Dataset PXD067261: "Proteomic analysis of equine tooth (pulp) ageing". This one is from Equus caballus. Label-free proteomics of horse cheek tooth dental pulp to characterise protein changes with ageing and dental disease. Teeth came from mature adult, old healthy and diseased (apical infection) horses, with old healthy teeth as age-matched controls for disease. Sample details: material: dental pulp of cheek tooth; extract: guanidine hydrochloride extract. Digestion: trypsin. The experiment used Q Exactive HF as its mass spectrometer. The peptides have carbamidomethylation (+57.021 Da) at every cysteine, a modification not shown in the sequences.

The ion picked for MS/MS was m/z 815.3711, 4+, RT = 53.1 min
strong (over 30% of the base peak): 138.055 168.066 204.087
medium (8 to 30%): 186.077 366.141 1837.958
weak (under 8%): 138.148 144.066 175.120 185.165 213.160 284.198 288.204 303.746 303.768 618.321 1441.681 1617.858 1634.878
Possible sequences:
- VLAITYLN[Glycan:HexNAc4Hex5]ESQDLR picked at isotope +1 (confidence 0.90)
Modifications: an N-glycan of composition HexNAc4Hex5 on N8
Chemical formula: C134H221N23O69
Intensity explained: 96%
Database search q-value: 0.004
Protein match: Histidine-rich glycoprotein (hrg, A0A915VF08)
Protein positions: 110-123
Organism: Equus caballus
Order not fixed by the main ion series: V1-L2, I4-E9, S10-D12
Peak annotations: 138.06 (oxonium HexNAc fragment) | 144.07 (oxonium HexNAc fragment) | 168.07 (oxonium HexNAc-2H2O) | 175.12 (y1) | 185.17 (a2) | 186.08 (oxonium HexNAc-H2O) | 204.09 (oxonium HexNAc) | 213.16 (b2) | 284.20 (b3) | 288.20 (y2) | 366.14 (oxonium HexHexNAc) | 618.32 (y5) | 1634.88 (Y0) | 1837.96 (Y1)